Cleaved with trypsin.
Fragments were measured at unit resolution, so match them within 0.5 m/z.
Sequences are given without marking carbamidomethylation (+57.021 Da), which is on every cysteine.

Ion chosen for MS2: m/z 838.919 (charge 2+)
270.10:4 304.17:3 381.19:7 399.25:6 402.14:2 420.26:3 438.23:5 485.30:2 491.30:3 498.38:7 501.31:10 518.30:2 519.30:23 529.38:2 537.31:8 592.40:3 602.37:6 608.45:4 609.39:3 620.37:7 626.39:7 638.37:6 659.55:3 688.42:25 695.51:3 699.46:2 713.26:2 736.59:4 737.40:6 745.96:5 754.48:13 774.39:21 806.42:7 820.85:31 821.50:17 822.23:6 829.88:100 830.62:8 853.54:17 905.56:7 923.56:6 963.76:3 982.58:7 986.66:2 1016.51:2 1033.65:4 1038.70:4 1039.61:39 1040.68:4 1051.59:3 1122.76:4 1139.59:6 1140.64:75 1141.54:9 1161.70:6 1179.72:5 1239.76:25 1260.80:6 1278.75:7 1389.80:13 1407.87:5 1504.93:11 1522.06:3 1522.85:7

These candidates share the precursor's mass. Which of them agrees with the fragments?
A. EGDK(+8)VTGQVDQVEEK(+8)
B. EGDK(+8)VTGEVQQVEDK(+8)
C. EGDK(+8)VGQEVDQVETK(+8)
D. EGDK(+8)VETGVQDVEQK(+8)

Option B. Matched b and y ions by option: 15 for A, 25 for B, 9 for C and 14 for D.

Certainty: very high, 99%
Matched peaks: 270.10 [y2], 381.19 [y3-H2O], 399.25 [y3], 420.26 [b4-H2O], 438.23 [b4], 498.38 [y4], 519.30 [b5-H2O], 537.31 [b5], 608.45 [y5-H2O], 626.39 [y5], 638.37 [b6], 688.42 [y12++], 695.51 [b7], 737.40 [y6-NH3], 745.96 [y13++], 754.48 [y6], 774.39 [y14++], 806.42 [b8-H2O], 829.88 [precursor-H2O++], 853.54 [y7], 905.56 [b9-H2O], 923.56 [b9], 982.58 [y8], 1033.65 [b10-H2O], 1039.61 [y9], 1040.68 [y9 13C], 1051.59 [b10], 1140.64 [y10], 1141.54 [y10 13C], 1161.70 [b11-H2O], 1179.72 [b11], 1239.76 [y11], 1260.80 [b12-H2O], 1278.75 [b12], 1389.80 [b13-H2O], 1407.87 [b13], 1504.93 [b14-H2O], 1522.85 [b14]